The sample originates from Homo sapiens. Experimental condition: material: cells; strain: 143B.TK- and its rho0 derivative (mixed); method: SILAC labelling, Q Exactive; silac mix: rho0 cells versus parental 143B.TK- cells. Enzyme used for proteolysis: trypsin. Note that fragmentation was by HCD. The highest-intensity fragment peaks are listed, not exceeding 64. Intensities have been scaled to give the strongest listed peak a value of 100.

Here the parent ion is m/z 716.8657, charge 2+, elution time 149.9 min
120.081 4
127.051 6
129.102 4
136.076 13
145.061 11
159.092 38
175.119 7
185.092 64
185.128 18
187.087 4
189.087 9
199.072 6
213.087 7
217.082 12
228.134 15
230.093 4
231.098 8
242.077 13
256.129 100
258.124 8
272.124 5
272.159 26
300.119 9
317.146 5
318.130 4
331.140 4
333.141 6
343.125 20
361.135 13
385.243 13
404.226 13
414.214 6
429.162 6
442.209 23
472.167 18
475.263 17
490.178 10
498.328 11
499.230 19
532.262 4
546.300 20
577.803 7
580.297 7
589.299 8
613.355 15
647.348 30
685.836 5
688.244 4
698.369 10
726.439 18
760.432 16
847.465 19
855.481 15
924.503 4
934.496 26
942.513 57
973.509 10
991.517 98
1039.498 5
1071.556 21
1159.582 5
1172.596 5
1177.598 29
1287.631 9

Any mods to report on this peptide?
The answer is yes: acetylation on the N-terminus.

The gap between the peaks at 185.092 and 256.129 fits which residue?
gap=71.037; residue=alanine (A); residue mass=71.037

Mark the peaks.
[(175.119, "y1 +R"), (404.226, "y3 +TQ"), (475.263, "y4 +A"), (546.300, "y5 +A"), (647.348, "y6 +T"), (760.432, "y7 +L"), (847.465, "y8 +S"), (934.496, "y9 +S"), (991.517, "y10 +G"), (1177.598, "y11 +W"), (589.299, "y11²⁺"), (185.092, "b2 +[+42.0106]-AA"), (256.129, "b3 +A"), (442.209, "b4 +W"), (499.230, "b5 +G"), (973.509, "y10-H2O"), (1159.582, "y11-H2O"), (580.297, "y11-H2O²⁺"), (228.134, "a3"), (414.214, "a4"), (127.051, "GS-H2O internal"), (145.061, "GS internal"), (258.124, "AW internal"), (331.140, "WGS internal"), (159.092, "immonium W")]

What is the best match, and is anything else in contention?
  [+42.0106]-AAAWGSSLTAATQR	high, 99%